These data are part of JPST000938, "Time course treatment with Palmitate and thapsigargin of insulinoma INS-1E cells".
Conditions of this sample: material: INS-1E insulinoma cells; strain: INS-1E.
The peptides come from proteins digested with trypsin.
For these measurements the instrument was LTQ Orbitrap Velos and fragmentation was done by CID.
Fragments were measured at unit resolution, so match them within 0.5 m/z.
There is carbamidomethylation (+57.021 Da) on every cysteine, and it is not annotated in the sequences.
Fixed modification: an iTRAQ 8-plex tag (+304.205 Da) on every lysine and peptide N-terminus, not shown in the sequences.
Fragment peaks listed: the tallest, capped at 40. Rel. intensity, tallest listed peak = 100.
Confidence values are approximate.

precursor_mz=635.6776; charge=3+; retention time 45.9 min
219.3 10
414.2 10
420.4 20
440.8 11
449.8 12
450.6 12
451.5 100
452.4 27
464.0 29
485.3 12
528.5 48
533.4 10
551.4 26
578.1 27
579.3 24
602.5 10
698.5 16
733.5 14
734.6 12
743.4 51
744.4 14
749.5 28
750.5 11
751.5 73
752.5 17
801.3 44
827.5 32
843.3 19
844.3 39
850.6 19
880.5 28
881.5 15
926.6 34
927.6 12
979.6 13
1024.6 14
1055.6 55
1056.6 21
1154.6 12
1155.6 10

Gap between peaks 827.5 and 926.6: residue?
That is a gap of 99.1, so it matches valine (V) (residue mass 99.1).

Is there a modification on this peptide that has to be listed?
Yes, the peptide bears oxidation on M3.

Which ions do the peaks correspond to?
451.5 y1 +K
751.5 y4 +DGQ
850.6 y5 +V
979.6 y6 +E
551.4 b2 +FV
698.5 b3 +M(+15.99)
827.5 b4 +E
926.6 b5 +V
464.0 b5^2
1055.6 b6 +E
528.5 b6^2
1154.6 b7 +V
578.1 b7^2
733.5 y4-H2O
533.4 b2-H2O
752.5 y4 M+1
927.6 b5 M+1
1056.6 b6 M+1
1155.6 b7 M+1

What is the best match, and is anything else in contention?
FVM(+15.99)EVEVDGQK [very strong]

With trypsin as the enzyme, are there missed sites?
It has none.

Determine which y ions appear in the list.
y1, y4, y5 and y6.